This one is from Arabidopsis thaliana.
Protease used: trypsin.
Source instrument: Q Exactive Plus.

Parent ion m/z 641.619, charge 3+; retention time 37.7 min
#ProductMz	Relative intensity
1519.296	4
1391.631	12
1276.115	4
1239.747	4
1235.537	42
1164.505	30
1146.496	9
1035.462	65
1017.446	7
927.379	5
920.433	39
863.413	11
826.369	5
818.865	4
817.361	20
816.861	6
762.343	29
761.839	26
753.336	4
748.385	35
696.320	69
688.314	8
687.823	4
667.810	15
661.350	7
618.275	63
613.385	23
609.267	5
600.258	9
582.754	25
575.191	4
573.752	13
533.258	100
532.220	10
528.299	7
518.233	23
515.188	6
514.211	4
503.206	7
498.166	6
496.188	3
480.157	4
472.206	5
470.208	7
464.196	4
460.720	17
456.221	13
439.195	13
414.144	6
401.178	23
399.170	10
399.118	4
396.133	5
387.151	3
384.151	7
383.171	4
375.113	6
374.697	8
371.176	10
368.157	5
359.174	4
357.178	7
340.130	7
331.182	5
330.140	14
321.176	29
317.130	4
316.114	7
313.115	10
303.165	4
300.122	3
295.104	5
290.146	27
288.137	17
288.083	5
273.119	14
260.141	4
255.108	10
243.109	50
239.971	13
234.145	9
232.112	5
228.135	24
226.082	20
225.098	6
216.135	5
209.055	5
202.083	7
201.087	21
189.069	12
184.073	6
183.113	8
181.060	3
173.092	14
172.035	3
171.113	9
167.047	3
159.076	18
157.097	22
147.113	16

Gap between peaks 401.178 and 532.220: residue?
The two peaks differ by 131.042; this matches methionine (M), residue mass 131.040.

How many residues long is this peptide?
Length: 19 residues.

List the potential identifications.
#1 ASNQMGVAEN[+0.9840]GDSKPDSSK, 0.99

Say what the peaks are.
| m/z | ion |
|---|---|
| 147.11 | y1+ |
| 157.10 | internal-GV |
| 159.08 | b2+ |
| 171.11 | internal-VA |
| 173.09 | internal-AE-CO |
| 184.07 | internal-SN-H2O |
| 189.07 | internal-MG |
| 201.09 | internal-AE |
| 202.08 | internal-SN |
| 216.14 | y2-H2O+ |
| 228.14 | internal-GVA |
| 234.15 | y2+ |
| 243.11 | internal-NQ |
| 255.11 | b3-H2O+ |
| 273.12 | b3+ |
| 288.08 | internal-N[+0.9840]GD |
| 288.14 | internal-MGV |
| 300.12 | internal-PDS |
| 303.17 | y3-H2O+ |
| 316.11 | internal-AEN[+0.9840] |
| 317.13 | internal-QMG |
| 321.18 | y3+ |
| 330.14 | internal-SNQ |
| 331.18 | y6++ |
| 357.18 | internal-GVAE |
| 359.17 | internal-MGVA |
| 374.70 | y7++ |
| 375.11 | internal-N[+0.9840]GDS |
| 383.17 | b4-H2O+ |
| 384.15 | b4-NH3+ |
| 387.15 | internal-PDSS |
| 401.18 | b4+ |
| 460.72 | y9++ |
| 514.21 | b5-H2O+ |
| 515.19 | b5-NH3+ |
| 518.23 | y10++ |
| 532.22 | b5+ |
| 533.26 | y5+ |
| 573.75 | y11-H2O++ |
| 582.75 | y11++ |
| 609.27 | y12-H2O++ |
| 618.28 | y12++ |
| 661.35 | y6+ |
| 667.81 | y13++ |
| 688.31 | b7+ |
| 696.32 | y14++ |
| 748.39 | y7+ |
| 761.84 | y15++ |
| 762.34 | y15++ iso1 |
| 816.86 | y16-H2O++ |
| 817.36 | y16-NH3++ |
| 863.41 | y8+ |
| 920.43 | y9+ |
| 1017.45 | y10-H2O+ |
| 1035.46 | y10+ |
| 1146.50 | y11-H2O+ |
| 1164.51 | y11+ |
| 1235.54 | y12+ |
| 1391.63 | y14+ |